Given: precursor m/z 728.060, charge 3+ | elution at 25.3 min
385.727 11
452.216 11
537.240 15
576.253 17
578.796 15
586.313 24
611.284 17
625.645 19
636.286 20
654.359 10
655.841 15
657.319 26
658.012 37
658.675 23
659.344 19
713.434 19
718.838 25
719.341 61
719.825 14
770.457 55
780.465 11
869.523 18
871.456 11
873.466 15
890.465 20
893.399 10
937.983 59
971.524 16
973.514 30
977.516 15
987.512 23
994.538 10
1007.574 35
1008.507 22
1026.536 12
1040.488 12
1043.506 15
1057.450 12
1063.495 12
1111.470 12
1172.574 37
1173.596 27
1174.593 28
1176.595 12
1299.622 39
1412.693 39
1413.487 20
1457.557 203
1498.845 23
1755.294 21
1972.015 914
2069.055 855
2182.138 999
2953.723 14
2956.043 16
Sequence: IPPPAADC[Carbamidomethyl]PSVAHVGPIAGTVR
Posterior probability: 0.90
Other contenders: none found
Chemical formula: C96H156N28O28S; Backbone bonds with an ion: 7 of 21; Measured neutral mass: 2181.158 Da
Peak assignments: 385.73 (y8 2+), 452.22 (PPAAD internal), 657.32 (b13 2+), 658.01 (y20 3+), 713.43 (y7), 770.46 (y8), 869.52 (y9), 937.98 (y19 2+), 977.52 (y20-H2O 2+), 1026.54 (y21-NH3 2+), 1176.60 (b12), 1412.69 (b14), 1972.02 (y20), 2069.06 (y21), 2182.14 (precursor)

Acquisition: Sample from Phytophthora nicotianae. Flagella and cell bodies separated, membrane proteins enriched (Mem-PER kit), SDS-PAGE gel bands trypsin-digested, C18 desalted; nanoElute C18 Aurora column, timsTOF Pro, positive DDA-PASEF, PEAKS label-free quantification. Sample details: material: zoospore flagella membrane fraction; time: zoospore stage; medium: V8 liquid medium, then 2% water agar for 7 days, zoospores released in water; extract: membrane-enriched (Mem-PER), SDS-PAGE gel band in-gel tryptic digest. For digestion, trypsin was used. The data come from timsTOF Pro.